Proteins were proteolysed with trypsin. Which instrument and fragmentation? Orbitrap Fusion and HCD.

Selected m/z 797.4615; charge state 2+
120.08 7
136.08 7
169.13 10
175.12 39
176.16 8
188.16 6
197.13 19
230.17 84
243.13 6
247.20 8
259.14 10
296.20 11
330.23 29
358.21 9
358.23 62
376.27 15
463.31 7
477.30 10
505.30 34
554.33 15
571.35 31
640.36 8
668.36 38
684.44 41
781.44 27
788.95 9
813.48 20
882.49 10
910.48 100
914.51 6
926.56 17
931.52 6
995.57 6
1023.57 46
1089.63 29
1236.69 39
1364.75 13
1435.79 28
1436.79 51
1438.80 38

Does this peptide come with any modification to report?
Yes, the peptide bears a TMT 6/10/11-plex tag on the N-terminus.

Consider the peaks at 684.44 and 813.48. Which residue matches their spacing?
The residue mass of glutamate (E) is 129.04, which matches the gap of 129.04.

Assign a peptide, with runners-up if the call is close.
1. (+229.16)-QFYLEIPVVTR | 0.99

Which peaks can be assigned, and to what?
175.12 [y1] | 571.35 [y5] | 684.44 [y6] | 813.48 [y7] | 926.56 [y8] | 1089.63 [y9] | 1236.69 [y10] | 358.23 [b1] | 505.30 [b2] | 668.36 [b3] | 781.44 [b4] | 910.48 [b5] | 1023.57 [b6] | 259.14 [y2-NH3] | 358.21 [y3-NH3] | 554.33 [y5-NH3] | 330.23 [a1] | 477.30 [a2] | 640.36 [a3] | 882.49 [a5] | 995.57 [a6] | 788.95 [parent-NH3++] | 169.13 [int(PV-CO)] | 197.13 [int(PV)] | 243.13 [int(LE)] | 296.20 [int(PVV)] | 120.08 [imm. F] | 136.08 [imm. Y] | 230.17 [intact tag]

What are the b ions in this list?
b1, b2, b3, b4, b5 and b6.

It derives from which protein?
Derlin (Der-2, Q9VEU2), residues 6 to 16.

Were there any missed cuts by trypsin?
There are none.

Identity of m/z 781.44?
The m/z 781.44 peak is b4, meaning the first 4 residues (QFYL), charge 1+.